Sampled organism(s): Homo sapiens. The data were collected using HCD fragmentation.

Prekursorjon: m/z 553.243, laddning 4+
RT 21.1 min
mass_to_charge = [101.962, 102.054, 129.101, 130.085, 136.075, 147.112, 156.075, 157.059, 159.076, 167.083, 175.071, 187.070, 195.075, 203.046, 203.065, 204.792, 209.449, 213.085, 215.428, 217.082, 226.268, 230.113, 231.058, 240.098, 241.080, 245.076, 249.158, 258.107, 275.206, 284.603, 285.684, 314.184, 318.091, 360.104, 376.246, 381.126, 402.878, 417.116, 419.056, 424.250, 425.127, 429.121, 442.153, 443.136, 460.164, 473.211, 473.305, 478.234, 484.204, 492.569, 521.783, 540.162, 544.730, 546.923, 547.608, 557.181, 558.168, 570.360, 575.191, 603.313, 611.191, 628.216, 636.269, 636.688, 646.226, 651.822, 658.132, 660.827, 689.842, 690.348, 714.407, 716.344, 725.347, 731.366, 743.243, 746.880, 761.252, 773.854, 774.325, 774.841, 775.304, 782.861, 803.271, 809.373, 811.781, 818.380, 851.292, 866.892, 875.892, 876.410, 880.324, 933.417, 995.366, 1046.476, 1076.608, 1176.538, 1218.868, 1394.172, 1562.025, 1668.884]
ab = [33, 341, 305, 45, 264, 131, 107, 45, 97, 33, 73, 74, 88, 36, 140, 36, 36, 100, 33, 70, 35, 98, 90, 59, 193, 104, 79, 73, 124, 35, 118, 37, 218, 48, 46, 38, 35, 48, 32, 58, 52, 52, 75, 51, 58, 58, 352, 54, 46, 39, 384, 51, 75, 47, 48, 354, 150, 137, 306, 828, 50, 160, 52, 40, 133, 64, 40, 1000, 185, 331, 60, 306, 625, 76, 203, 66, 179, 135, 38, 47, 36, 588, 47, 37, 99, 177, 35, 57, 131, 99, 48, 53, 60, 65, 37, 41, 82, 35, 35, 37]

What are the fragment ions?
  102.05 Imm-E
  129.10 y1-18
  130.09 y1-17
  136.08 Imm-Y
  147.11 y1
  159.08 int DA-28
  175.07 int SD-28
  187.07 int DA
  203.07 int SD
  217.08 int ES
  230.11 a2
  231.06 int DD
  240.10 b2-18
  241.08 b2-17
  245.08 int DE
  258.11 b2
  275.21 y2
  285.68 y5^2
  318.09 int SDD
  360.10 int DED
  424.25 int PPTK
  442.15 b4-18
  443.14 b4-17
  460.16 b4
  473.31 y4
  521.78 y10^2
  557.18 b5-18
  558.17 b5-17
  570.36 y5
  575.19 b5
  603.31 y11^2
  628.22 b6-18
  646.23 b6
  651.82 y12-18^2
  660.83 y12^2
  714.41 y7
  716.34 y13-18^2
  725.35 y13^2
  743.24 b7-18
  761.25 b7
  773.85 y14-18^2
  782.86 y14^2
  809.37 y15-18^2
  811.78 b15-18^2
  818.38 y15^2
  866.89 y16-18^2
  875.89 y16^2

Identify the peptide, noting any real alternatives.
QESDDADEDYGRDSGPPTKK (confident, 99%)

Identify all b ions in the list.
b2, b4, b5, b6 and b7.

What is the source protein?
Nuclear ubiquitous casein and cyclin-dependent kinase substrate 1 (NUCKS1, Q9H1E3), residues 17 to 36.